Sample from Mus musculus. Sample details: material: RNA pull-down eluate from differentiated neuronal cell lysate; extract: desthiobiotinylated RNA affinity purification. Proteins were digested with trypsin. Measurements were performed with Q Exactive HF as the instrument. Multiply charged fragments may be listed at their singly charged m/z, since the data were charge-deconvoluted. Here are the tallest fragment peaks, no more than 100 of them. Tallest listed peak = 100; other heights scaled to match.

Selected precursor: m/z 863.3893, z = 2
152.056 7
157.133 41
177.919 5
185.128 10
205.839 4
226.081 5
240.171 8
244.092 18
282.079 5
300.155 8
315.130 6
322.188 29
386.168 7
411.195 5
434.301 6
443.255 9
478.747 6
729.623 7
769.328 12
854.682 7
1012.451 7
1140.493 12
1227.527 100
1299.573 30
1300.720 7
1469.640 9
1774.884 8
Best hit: ALDQASEEIW(diox)NDFR 0.40; or something else 0.60
Observed mass: 1724.764 Da
Peak annotations:
| m/z | ion |
|---|---|
| 322.188 | y2 |
| 769.328 | y5 |
| 1140.493 | y8 |
| 1227.527 | y9 |
| 185.128 | b2 |
| 300.155 | b3 |
| 157.133 | a2 |
| 244.092 | internal-DQ |
| 315.130 | internal-DQA |